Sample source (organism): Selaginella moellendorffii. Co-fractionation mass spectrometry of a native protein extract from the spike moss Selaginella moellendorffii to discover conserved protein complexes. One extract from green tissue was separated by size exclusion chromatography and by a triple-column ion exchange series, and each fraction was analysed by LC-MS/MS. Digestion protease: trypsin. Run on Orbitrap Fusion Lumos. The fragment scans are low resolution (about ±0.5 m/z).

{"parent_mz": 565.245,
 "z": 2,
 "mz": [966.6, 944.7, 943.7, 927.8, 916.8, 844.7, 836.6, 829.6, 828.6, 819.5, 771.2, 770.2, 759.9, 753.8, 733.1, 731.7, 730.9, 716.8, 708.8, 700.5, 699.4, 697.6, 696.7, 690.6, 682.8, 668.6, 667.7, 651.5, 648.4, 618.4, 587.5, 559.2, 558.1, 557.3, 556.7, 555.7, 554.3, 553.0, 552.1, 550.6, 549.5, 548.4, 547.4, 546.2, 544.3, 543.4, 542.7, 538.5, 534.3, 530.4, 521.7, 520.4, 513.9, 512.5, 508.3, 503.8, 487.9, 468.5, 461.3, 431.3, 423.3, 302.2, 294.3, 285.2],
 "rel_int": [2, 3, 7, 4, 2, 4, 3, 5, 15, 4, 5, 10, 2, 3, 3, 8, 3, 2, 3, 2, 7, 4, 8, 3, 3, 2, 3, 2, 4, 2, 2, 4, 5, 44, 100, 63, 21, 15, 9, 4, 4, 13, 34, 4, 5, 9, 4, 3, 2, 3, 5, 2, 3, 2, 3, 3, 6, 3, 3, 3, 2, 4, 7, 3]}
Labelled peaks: 294.3 is y2, 302.2 is b2, 423.3 is y3, 431.3 is b3, 556.7 is prec-H2O++, 699.4 is y5, 700.5 is y5 isotope, 828.6 is y6, 829.6 is y6 isotope
First choice: WDEEFEFK
Confidence in the match: secure
Bond coverage: 4 of 7
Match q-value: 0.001
Protein's organism: Selaginella moellendorffii
Order not fixed by the main ion series: W1-D2, E4-F5, F7-K8